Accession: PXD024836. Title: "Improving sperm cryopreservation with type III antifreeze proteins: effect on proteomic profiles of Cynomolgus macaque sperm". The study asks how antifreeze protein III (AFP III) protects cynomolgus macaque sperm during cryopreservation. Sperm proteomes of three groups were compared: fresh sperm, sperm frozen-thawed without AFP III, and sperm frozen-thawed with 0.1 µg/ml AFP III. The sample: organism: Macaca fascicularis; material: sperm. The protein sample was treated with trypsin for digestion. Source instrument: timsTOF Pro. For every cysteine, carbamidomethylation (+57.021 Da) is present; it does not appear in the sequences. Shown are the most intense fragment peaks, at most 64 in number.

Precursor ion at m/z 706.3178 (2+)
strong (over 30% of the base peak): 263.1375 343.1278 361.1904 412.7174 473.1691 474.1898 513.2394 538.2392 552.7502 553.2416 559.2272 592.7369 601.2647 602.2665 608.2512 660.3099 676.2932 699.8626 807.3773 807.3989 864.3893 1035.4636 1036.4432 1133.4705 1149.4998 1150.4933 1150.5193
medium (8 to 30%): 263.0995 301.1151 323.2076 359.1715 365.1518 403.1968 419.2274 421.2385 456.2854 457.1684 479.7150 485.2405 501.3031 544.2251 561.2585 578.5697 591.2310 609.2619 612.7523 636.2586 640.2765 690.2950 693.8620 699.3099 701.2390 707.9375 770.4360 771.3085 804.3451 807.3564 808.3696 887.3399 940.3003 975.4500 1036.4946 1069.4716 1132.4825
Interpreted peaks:
263.14 y2
1150.49 b10 isotope
1149.50 b10
1035.46 b9
807.38 b6
864.39 b7
513.24 b4
660.31 b5
474.19 y4-NH3
1132.48 b10-NH3
359.17 y3-H2O
First choice: VFHEFFGGNNPF, probability 99%
PTMs: none
Molecular formula: C69H86N16O17
Monoisotopic mass: 1410.6357 Da
Explained intensity: 25%
Bond coverage: 6 of 11
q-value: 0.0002
Measured neutral mass: 1410.621 Da